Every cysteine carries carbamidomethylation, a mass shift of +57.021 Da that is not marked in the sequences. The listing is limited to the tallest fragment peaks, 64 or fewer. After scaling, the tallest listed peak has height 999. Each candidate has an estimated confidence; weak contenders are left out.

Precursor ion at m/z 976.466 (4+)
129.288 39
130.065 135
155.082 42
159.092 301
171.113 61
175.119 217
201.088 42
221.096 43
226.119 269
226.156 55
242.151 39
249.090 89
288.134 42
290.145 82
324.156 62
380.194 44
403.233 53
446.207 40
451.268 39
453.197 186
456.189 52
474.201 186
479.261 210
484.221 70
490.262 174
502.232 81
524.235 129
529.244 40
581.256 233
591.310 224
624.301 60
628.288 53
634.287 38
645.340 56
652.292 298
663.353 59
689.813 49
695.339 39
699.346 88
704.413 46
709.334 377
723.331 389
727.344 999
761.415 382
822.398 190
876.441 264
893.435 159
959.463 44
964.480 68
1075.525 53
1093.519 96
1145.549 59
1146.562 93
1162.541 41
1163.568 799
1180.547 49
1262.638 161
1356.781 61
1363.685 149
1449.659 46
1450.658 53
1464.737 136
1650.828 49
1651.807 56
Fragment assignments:
175.119 → y_1 +R
290.145 → y_2 +D
403.233 → y_3 +L
490.262 → y_4 +S
591.310 → y_5 +T
761.415 → y_7 +GL
876.441 → y_8 +D
1163.568 → y_10 +WT
1262.638 → y_11 +V
1363.685 → y_12 +T
1464.737 → y_13 +T
249.090 → b_2 +M[Oxidation]T
474.201 → b_4 +PQ
727.344 → b_7 +PGV
1449.659 → b_15
1145.549 → y_10-H2O
456.189 → b_4-H2O
709.334 → b_7-H2O
221.096 → a_2
446.207 → a_4
699.346 → a_7
155.082 → internal-PG
171.113 → internal-AV
201.088 → internal-EA
226.119 → internal-PQ
242.151 → internal-AAV
288.134 → internal-TW
324.156 → internal-PPE
380.194 → internal-PQPG
453.197 → internal-PPEE
479.261 → internal-PQPGV
502.232 → internal-VWTD
524.235 → internal-PPEEA
581.256 → internal-PPEEAG
159.092 → W immonium
1450.658 → b_15 isotope
Proposed peptide: M[Oxidation]TPQPGVPPEEAGAAVAAESSTGTWTTVWTDGLTSLDR
Confidence: fairly confident, 90%
Competing matches: none in contention
Mods: oxidation on M1 | Theoretical neutral mass: 3901.8316 Da | Intensity explained: 73% | Bond coverage: 15 of 37 | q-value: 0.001 | Measured neutral mass: 3901.835 Da

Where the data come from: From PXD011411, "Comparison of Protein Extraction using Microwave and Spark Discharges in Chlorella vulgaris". Source organism: Chlorella vulgaris. The sample: material: whole cells; treatment: spark discharge; extract: pellet; time: directly processed. The protein sample was treated with trypsin for digestion. Acquisition details: instrument Q Exactive, fragmentation HCD.